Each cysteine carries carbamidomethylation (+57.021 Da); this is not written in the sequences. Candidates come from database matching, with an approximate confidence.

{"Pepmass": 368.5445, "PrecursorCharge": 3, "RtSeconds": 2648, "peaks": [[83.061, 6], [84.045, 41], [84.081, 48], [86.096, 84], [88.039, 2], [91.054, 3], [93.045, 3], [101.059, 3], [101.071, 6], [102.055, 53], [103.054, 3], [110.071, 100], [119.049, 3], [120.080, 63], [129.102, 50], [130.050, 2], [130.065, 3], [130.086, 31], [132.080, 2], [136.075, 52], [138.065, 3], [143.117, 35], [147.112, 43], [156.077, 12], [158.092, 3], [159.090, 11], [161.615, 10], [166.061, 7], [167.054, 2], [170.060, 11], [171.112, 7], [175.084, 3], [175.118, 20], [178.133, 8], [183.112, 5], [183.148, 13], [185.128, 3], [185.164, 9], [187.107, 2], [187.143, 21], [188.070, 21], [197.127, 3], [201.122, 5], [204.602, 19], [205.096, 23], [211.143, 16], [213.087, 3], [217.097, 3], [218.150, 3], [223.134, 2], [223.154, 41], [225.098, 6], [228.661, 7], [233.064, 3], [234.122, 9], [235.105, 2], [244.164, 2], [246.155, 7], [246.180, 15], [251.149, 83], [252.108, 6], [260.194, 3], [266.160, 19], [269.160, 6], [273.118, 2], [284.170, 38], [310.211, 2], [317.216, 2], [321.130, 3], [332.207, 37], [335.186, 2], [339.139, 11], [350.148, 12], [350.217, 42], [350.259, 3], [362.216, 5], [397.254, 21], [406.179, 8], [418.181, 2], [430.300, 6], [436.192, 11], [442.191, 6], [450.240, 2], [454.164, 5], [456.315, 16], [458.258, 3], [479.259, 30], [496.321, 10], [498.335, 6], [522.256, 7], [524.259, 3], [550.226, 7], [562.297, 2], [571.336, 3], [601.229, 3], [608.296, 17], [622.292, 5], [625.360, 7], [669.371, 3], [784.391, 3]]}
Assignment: HLVEEVLHK [secure, 99%]
Molecular formula: C50H82N14O14; Monoisotopic mass: 1102.6135 Da; Mass error: -1.6 ppm; Matched intensity: 55%; Bond coverage: 7 of 8; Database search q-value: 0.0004; Protein match: HPGDS (MEDL_51915, A0A8S3UA15); Protein positions: 121-129; Organism: Mytilus edulis
Identified fragments:
  84.05 immonium E-H2O
  84.08 immonium K-NH3
  86.10 immonium L/I
  102.06 immonium E
  110.07 immonium H
  129.10 y1-H2O
  130.09 y1-NH3
  147.11 y1
  223.15 a2
  251.15 b2
  266.16 y2-H2O
  284.17 y2
  332.21 b3-H2O
  350.22 b3
  397.25 y3
  479.26 b4
  496.32 y4
  608.30 b5
  625.36 y5

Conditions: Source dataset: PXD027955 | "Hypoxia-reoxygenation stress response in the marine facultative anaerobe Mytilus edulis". Source organism: Mytilus edulis. The enzyme used for digestion was trypsin. Mass spectrometer: Q Exactive.